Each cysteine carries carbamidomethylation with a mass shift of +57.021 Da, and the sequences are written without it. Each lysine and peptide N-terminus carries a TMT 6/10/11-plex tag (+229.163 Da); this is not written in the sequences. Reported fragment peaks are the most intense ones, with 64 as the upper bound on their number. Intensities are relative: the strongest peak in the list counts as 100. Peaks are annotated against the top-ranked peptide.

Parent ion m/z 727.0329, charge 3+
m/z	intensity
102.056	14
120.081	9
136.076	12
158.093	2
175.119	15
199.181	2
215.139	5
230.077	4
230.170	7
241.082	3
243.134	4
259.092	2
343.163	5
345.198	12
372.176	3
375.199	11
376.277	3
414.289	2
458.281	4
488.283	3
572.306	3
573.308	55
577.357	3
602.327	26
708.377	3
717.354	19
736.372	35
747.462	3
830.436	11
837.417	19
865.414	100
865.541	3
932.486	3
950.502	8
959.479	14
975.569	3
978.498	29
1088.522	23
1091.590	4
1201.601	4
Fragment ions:
mz,ion
102.056,Imm-E
136.076,Imm-Y
158.093,y(1)-17
175.119,y(1)
215.139,int EL-28
230.077,int DN
230.170,tag ion
241.082,int EE-18
243.134,int EL
259.092,int EE
343.163,int LDN
345.198,b(1)
372.176,int LEE
375.199,y(3)
458.281,b(2)
488.283,y(4)
573.308,b(3)
602.327,y(5)
708.377,a(4)
717.354,y(6)
736.372,b(4)
830.436,y(7)
837.417,a(5)
865.414,b(5)
950.502,a(6)
959.479,y(8)
978.498,b(6)
1088.522,y(9)
1091.590,b(7)
1201.601,y(10)
Best match: DLDYELLEELDNIAER (very strong)
Modifications: only the fixed ones; Elemental formula: C92[13C]4H152N21[15N]O35; Share of listed intensity explained: 93%; Backbone bonds with an ion: 14 of 15; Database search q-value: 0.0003; From protein: Uncharacterized protein col6a3 isoform X1 (col6a3, A0AC58GGD6); Location: 12584-12599; Organism: Danio rerio

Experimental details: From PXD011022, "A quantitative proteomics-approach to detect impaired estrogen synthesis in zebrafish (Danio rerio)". Species sampled: Danio rerio. Proteolysis: trypsin. Measured on Q Exactive.